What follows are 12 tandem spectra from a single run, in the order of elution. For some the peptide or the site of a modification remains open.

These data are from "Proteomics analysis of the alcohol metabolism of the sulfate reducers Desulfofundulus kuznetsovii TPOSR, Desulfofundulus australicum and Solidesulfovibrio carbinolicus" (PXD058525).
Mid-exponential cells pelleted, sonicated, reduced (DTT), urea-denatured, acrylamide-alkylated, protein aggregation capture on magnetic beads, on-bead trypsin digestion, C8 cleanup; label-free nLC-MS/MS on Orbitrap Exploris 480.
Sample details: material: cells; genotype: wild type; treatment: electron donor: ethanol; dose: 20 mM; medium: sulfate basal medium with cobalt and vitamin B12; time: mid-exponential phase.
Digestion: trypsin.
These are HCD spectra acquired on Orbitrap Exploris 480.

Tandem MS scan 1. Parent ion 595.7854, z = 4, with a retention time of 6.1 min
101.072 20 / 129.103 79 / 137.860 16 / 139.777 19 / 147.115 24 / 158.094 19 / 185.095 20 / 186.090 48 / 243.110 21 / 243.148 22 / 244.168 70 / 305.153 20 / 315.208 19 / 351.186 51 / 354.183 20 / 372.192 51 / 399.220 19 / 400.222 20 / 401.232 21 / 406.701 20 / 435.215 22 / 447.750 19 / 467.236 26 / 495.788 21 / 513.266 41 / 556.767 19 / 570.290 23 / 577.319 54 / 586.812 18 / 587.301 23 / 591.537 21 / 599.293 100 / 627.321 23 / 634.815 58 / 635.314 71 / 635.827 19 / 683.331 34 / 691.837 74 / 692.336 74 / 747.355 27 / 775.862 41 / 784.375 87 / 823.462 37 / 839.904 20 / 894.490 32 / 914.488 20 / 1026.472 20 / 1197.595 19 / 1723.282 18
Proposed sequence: GGKEPTGGQGQNAGDMAGGKHEAPK isolated at M+1 0.95
PTMs: none
Chemical formula: C96H155N33O36S
Matched peaks: y1 = 147.115 | y2 = 244.168 | y3 = 315.208 | y8 = 823.462 | y9 = 894.490 | y9(2+) = 447.750 | y10(2+) = 513.266 | y12 = 1197.595 | y12(2+) = 599.293 | y13(2+) = 634.815 | y14(2+) = 691.837 | y16(2+) = 784.375 | b3 = 243.148 | b4 = 372.192 | b6 = 570.290 | b7 = 627.321 | b9(2+) = 406.701 | b10(2+) = 435.215 | y1-H2O = 129.103 | y14-NH3(2+) = 683.331 | y15-NH3(2+) = 747.355 | y16-NH3(2+) = 775.862 | y17-NH3(2+) = 839.904 | b4-H2O = 354.183 | b7-H2O(2+) = 305.153 | internal GQ-CO = 158.094 | internal GQ = 186.090 | internal QN = 243.110 | immonium Q = 101.072 | y13(2+) iso1 = 635.314 | y14(2+) iso1 = 692.336

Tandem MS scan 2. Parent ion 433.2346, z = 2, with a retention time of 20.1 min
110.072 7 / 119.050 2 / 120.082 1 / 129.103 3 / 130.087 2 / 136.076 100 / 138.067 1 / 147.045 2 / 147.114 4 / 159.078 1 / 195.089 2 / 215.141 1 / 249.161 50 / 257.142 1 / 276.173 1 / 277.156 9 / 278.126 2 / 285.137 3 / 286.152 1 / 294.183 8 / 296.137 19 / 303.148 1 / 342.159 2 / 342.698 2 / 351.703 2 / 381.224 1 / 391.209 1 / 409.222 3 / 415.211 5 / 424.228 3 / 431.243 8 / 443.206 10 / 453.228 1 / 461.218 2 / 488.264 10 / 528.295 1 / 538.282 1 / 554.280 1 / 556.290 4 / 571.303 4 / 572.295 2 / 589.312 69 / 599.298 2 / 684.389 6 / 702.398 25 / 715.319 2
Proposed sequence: YLTGHFK 0.99
PTMs: none
Chemical formula: C42H60N10O10
Cleavage: one end was not made by the enzyme
Matched peaks: y1 = 147.114 | y2 = 294.183 | y3 = 431.243 | y4 = 488.264 | y5 = 589.312 | y6 = 702.398 | y6(2+) = 351.703 | b2 = 277.156 | y1-H2O = 129.103 | y1-NH3 = 130.087 | y2-H2O = 276.173 | y5-H2O = 571.303 | y5-H2O(2+) = 286.152 | y6-H2O = 684.389 | y6-H2O(2+) = 342.698 | b5-H2O = 554.280 | a2 = 249.161 | precursor-H2O(2+) = 424.228 | internal TG = 159.078 | internal GH = 195.089 | internal LT = 215.141 | internal HF-CO = 257.142 | internal TGH-H2O = 278.126 | internal HF = 285.137 | internal TGH = 296.137 | internal GHF = 342.159 | internal LTGH = 409.222 | internal TGHF = 443.206 | immonium H = 110.072 | immonium F = 120.082 | immonium Y = 136.076

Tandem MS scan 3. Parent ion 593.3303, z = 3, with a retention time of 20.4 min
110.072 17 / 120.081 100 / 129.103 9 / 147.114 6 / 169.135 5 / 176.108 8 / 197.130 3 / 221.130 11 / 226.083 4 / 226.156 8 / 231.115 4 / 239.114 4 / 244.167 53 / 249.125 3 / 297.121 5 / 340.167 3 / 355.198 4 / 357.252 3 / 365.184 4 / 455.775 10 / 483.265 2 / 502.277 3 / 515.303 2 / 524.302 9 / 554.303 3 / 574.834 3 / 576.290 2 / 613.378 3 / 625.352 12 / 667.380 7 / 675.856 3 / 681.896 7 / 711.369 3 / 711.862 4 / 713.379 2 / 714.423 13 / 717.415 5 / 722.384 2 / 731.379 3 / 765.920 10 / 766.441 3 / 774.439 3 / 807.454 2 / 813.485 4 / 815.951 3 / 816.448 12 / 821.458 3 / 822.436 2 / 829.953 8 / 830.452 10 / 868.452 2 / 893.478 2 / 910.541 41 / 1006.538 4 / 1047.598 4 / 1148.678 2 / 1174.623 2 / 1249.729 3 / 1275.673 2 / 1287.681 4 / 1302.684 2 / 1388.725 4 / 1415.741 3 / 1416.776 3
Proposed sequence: FT(-18.01)NALTTHPVTGQALPK 0.90
PTMs: dehydration on T2
Chemical formula: C81H128N22O23
Matched peaks: y1 = 147.114 | y2 = 244.167 | y3 = 357.252 | y6 = 613.378 | y7 = 714.423 | y8 = 813.485 | y9 = 910.541 | y9(2+) = 455.775 | y10 = 1047.598 | y10(2+) = 524.302 | y11(2+) = 574.834 | y12(2+) = 625.352 | y13(2+) = 681.896 | y14(2+) = 717.415 | y15(2+) = 774.439 | y16(2+) = 815.951 | b2 = 231.115 | b7 = 731.379 | b13(2+) = 675.856 | b14(2+) = 711.369 | b16(2+) = 816.448 | y1-H2O = 129.103 | y2-H2O = 226.156 | y10-H2O(2+) = 515.303 | y14-NH3 = 1416.776 | y15-NH3(2+) = 765.920 | y16-NH3(2+) = 807.454 | internal PV-CO = 169.135 | internal PV = 197.130 | internal TH = 239.114 | internal TTH = 340.167 | internal PVTG = 355.198 | immonium H = 110.072 | immonium F = 120.081

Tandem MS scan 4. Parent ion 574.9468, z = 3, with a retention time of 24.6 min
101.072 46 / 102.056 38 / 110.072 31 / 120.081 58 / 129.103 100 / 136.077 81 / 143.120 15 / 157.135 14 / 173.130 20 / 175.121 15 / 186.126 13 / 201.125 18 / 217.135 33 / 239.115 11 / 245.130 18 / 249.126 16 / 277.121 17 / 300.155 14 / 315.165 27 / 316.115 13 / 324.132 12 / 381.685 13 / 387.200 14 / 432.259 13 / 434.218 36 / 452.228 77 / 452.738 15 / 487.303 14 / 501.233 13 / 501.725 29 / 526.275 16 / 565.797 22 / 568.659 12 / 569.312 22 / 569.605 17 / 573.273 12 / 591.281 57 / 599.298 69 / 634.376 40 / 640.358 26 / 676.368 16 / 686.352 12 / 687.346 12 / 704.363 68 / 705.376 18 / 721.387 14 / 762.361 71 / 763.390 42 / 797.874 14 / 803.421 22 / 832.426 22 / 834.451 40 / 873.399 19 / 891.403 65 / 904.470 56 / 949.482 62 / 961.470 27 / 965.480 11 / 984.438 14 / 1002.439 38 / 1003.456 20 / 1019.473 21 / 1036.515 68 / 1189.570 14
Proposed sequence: KFEEGLQEYFHN(-17.03)AK 0.65
Matched peaks: y3 = 315.165 | y4 = 452.228 | y5 = 599.298 | y5(2+) = 300.155 | y6 = 762.361 | y6(2+) = 381.685 | y7 = 891.403 | y8 = 1019.473 | y10 = 1189.570 | y13(2+) = 797.874 | b5 = 591.281 | b6 = 704.363 | b7 = 832.426 | b8 = 961.470 | y1-H2O = 129.103 | y2-NH3 = 201.125 | y4-H2O = 434.218 | y7-H2O = 873.399 | y8-NH3 = 1002.439 | y8-H2O(2+) = 501.233 | y8-NH3(2+) = 501.725 | b3-H2O = 387.200 | b5-H2O = 573.273 | b6-H2O = 686.352 | b6-NH3 = 687.346 | a6 = 676.368 | internal FE-CO = 249.126 | internal FE = 277.121 | internal EEG = 316.115 | immonium Q = 101.072 | immonium E = 102.056 | immonium H = 110.072 | immonium F = 120.081 | immonium Y = 136.077

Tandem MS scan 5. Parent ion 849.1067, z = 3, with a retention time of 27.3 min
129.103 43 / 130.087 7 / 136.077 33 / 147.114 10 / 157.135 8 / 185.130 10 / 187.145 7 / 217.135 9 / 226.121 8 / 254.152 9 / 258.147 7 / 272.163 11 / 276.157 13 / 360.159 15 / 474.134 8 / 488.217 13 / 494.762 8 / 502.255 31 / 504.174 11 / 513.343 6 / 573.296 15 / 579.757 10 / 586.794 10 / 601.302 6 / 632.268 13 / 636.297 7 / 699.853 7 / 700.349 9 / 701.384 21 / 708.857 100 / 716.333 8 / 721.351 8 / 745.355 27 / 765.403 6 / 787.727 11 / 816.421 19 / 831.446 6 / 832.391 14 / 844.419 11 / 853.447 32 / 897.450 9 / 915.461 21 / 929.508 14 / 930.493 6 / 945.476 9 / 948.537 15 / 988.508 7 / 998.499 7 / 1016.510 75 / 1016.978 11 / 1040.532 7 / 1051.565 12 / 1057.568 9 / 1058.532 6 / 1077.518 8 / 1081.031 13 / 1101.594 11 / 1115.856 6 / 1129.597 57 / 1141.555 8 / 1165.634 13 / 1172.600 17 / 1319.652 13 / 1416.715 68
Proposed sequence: LASLKGN(-17.03)GEYIPFDQIDKAPEEK 0.70
Matched peaks: y1 = 147.114 | y2 = 276.157 | y4 = 502.255 | y5 = 573.296 | y6 = 701.384 | y7 = 816.421 | y8 = 929.508 | y9 = 1057.568 | y10 = 1172.600 | y10(2+) = 586.794 | y11 = 1319.652 | y12 = 1416.715 | y12(2+) = 708.857 | y13(2+) = 765.403 | y18(2+) = 1016.978 | y19(2+) = 1081.031 | y21(3+) = 787.727 | b2 = 185.130 | b3 = 272.163 | b5 = 513.343 | b9 = 853.447 | b10 = 1016.510 | b11 = 1129.597 | y1-H2O = 129.103 | y1-NH3 = 130.087 | y2-H2O = 258.147 | y9-NH3 = 1040.532 | y12-H2O(2+) = 699.853 | y12-NH3(2+) = 700.349 | b3-H2O = 254.152 | b10-H2O = 998.499 | a2 = 157.135 | a11 = 1101.594 | internal PFD = 360.159 | internal PFDQ = 488.217 | internal PFDQI = 601.302 | internal PFDQID = 716.333 | immonium Y = 136.077

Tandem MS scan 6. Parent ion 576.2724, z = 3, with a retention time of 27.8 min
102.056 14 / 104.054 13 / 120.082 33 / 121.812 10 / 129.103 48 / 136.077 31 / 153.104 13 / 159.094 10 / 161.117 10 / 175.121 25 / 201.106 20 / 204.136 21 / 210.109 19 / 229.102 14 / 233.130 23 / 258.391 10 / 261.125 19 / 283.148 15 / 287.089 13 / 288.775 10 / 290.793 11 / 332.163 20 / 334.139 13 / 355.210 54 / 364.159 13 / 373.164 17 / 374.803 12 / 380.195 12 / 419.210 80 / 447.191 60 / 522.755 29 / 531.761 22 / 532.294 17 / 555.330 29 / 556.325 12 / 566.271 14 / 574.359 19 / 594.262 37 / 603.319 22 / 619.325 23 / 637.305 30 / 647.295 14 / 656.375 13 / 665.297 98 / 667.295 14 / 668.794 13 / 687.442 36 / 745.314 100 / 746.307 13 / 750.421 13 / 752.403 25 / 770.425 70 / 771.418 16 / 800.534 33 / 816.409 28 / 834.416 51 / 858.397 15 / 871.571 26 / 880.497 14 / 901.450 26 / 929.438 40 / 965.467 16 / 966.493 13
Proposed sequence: PYADFAPMGGTSIPM(+15.99)R 0.90; alternatively PYADFAPMGGTSIP(+15.99)MR 0.05
PTMs: oxidation on M15
Chemical formula: C76H115N19O23S2
Matched peaks, taking the likeliest candidate: y1 = 175.121 | y3 = 419.210 | y3(2+) = 210.109 | y4 = 532.294 | y5 = 619.325 | y8 = 834.416 | y9 = 965.467 | y10(2+) = 531.761 | b2 = 261.125 | b3 = 332.163 | b4 = 447.191 | b5 = 594.262 | b6 = 665.297 | y3-CH4SO = 355.210 | y5-CH4SO = 555.330 | y6-CH4SO = 656.375 | y7-H2O(2+) = 380.195 | y8-CH4SO = 770.425 | y8-H2O = 816.409 | y10-H2O(2+) = 522.755 | a2 = 233.130 | a6 = 637.305 | internal PM-CO = 201.106 | internal PM = 229.102 | immonium M = 104.054 | immonium F = 120.082 | immonium Y = 136.077

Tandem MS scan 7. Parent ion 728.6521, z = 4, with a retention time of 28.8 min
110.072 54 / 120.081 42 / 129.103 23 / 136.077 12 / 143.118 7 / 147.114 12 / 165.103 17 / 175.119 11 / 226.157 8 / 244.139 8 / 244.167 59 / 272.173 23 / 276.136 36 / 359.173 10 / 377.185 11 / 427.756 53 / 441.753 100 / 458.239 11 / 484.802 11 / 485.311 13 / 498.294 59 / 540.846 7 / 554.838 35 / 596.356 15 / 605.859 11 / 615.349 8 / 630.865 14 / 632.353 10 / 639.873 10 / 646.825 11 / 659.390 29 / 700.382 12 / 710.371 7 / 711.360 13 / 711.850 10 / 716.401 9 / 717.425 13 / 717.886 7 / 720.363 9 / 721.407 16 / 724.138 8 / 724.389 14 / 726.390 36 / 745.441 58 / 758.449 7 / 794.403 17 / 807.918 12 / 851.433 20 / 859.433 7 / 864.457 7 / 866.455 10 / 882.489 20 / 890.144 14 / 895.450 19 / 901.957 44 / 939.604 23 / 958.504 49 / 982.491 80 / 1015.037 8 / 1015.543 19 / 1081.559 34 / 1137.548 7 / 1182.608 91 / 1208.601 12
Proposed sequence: SRFIQLHILTSYPAANLNRDDLGAPK isolated at M+1 0.90
PTMs: none
Chemical formula: C130H208N38O38
Matched peaks: y1 = 147.114 | y2 = 244.167 | y5 = 485.311 | y14(2+) = 726.390 | y15(2+) = 807.918 | y16(2+) = 851.433 | y17(2+) = 901.957 | y18(2+) = 958.504 | y19(2+) = 1015.037 | b2 = 244.139 | b5 = 632.353 | b6 = 745.441 | b7 = 882.489 | b7(2+) = 441.753 | b8(2+) = 498.294 | b9(2+) = 554.838 | y1-H2O = 129.103 | y2-H2O = 226.157 | y10-NH3 = 1081.559 | b10-H2O(2+) = 596.356 | b11-H2O(2+) = 639.873 | b12-H2O(2+) = 721.407 | precursor-NH3(4+) = 724.138 | immonium H = 110.072 | immonium F = 120.081 | immonium Y = 136.077 | precursor-NH3(4+) iso1 = 724.389 | y19(2+) iso1 = 1015.543

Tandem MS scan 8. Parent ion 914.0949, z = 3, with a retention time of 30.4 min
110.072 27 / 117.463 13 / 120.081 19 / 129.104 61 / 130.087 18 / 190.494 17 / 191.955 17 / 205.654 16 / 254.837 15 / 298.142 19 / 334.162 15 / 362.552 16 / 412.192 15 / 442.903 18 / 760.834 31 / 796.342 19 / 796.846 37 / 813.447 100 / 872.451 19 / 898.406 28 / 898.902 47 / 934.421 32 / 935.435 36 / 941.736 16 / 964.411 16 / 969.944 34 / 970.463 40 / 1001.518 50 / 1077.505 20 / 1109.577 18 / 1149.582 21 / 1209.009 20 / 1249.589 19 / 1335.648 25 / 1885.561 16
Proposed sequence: M(+15.99)EGHNVLHPMGWDAFGMPAENAAIK isolated at M+1 0.45; alternatively MEGH(+15.99)NVLHPMGWDAFGMPAENAAIK isolated at M+1 0.20; alternatively MEGHNVLH(+15.99)PMGWDAFGMPAENAAIK isolated at M+1 0.20
Matched peaks, taking the likeliest candidate: y8 = 813.447 | y10 = 1001.518 | b8 = 934.421 | b13(2+) = 760.834 | b14(2+) = 796.342 | b16(2+) = 898.406 | y1-H2O = 129.104 | y1-NH3 = 130.087 | internal PAE = 298.142 | immonium H = 110.072 | immonium F = 120.081 | b14(2+) iso1 = 796.846 | b16(2+) iso1 = 898.902

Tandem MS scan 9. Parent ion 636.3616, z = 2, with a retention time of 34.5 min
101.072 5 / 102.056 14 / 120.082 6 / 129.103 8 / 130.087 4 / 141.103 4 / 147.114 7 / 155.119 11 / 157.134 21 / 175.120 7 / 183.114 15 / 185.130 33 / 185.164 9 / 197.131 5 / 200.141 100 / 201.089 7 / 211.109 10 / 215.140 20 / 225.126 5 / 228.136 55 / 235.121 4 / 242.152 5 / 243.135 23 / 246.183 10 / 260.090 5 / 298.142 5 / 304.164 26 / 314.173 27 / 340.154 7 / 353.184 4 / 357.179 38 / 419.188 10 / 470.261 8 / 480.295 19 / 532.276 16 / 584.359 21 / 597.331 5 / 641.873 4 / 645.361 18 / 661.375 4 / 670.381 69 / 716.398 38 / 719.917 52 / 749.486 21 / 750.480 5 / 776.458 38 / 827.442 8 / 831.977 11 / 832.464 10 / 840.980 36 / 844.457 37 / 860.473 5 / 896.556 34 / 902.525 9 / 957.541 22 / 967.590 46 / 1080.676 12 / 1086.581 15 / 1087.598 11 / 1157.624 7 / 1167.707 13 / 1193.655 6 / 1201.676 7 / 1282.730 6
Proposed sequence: LAELQALLDER isolated at M+1 0.99
PTMs: none
Chemical formula: C55H95N15O19
Matched peaks: y1 = 175.120 | y2 = 304.164 | y3 = 419.188 | y4 = 532.276 | y5 = 645.361 | y6 = 716.398 | y7 = 844.457 | y8 = 957.541 | y9 = 1086.581 | y10 = 1157.624 | b2 = 185.130 | b3 = 314.173 | a2 = 157.134 | immonium Q = 101.072 | immonium E = 102.056

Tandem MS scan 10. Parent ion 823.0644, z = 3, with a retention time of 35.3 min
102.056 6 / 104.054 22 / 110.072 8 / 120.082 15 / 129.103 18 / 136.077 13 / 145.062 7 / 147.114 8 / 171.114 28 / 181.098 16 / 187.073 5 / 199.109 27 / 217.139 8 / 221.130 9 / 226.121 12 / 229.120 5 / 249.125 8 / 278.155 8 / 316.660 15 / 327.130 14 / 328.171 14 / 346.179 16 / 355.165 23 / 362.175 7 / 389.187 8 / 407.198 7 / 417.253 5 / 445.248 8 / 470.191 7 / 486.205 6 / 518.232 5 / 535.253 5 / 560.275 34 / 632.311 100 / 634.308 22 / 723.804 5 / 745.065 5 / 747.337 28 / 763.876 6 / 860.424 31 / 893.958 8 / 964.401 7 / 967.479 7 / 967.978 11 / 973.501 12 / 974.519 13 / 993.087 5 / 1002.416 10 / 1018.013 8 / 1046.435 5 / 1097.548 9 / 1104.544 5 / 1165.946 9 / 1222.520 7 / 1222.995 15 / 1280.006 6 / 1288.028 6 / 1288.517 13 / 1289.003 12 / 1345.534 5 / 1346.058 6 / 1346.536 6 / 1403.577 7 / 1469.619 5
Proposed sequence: SGEGTTFFLRFPLEDGQTQHGAA isolated at M+1 0.85
PTMs: none
Chemical formula: C109H160N30O36
Matched peaks: y14(2+) = 763.876 | y16(2+) = 893.958 | y17(2+) = 967.479 | y18(2+) = 1018.013 | b2 = 145.062 | immonium E = 102.056 | immonium H = 110.072 | immonium F = 120.082 | y17(2+) iso1 = 967.978

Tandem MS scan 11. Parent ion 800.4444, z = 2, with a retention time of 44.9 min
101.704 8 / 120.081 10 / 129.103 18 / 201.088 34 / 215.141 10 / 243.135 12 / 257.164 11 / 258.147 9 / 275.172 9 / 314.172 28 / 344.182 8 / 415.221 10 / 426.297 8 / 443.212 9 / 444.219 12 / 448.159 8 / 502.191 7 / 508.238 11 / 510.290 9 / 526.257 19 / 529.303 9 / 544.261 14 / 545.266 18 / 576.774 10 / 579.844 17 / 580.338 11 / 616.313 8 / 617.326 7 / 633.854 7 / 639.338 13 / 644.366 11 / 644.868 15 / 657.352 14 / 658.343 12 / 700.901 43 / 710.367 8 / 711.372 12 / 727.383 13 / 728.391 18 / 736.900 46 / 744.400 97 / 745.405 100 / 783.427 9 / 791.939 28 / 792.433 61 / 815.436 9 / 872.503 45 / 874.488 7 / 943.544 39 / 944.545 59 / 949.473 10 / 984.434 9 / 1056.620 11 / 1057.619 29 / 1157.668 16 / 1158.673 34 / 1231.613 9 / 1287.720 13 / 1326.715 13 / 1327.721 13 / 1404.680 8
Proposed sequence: AELETLAKPTRDQK 0.99
PTMs: none
Chemical formula: C68H118N20O24
Cleavage: one end was not made by the enzyme
Matched peaks: y2 = 275.172 | y6 = 744.400 | y7 = 872.503 | y8 = 943.544 | y9 = 1056.620 | y10 = 1157.668 | b2 = 201.088 | b3 = 314.172 | b4 = 443.212 | b5 = 544.261 | b6 = 657.352 | b7 = 728.391 | b13(2+) = 727.383 | y1-H2O = 129.103 | y2-H2O = 257.164 | y2-NH3 = 258.147 | b5-H2O = 526.257 | b6-H2O = 639.338 | b7-H2O = 710.367 | a4 = 415.221 | precursor-NH3(2+) = 791.939 | internal LET = 344.182

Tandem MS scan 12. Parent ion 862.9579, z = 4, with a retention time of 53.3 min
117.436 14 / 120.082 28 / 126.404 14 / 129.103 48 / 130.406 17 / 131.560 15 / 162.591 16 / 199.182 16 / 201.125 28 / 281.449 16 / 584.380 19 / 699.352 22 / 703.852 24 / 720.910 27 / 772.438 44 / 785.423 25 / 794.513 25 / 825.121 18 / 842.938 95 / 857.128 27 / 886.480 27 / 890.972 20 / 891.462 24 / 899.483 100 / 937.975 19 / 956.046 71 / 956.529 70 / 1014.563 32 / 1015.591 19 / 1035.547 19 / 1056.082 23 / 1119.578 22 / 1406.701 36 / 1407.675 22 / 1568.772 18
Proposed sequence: DLDELLKYEFASIILDEAQNIKNPNTITAR isolated at M+1 0.90
PTMs: none
Chemical formula: C153H247N39O51
Matched peaks: y7 = 772.438 | y8 = 886.480 | y9 = 1014.563 | y13(2+) = 720.910 | y14(2+) = 785.423 | y15(2+) = 842.938 | y16(2+) = 899.483 | y19(2+) = 1056.082 | y27(3+) = 1035.547 | b6 = 699.352 | b9 = 1119.578 | y16-NH3(2+) = 890.972 | b12-H2O = 1406.701 | b12-NH3 = 1407.675 | b12-H2O(2+) = 703.852 | a2 = 201.125 | immonium F = 120.082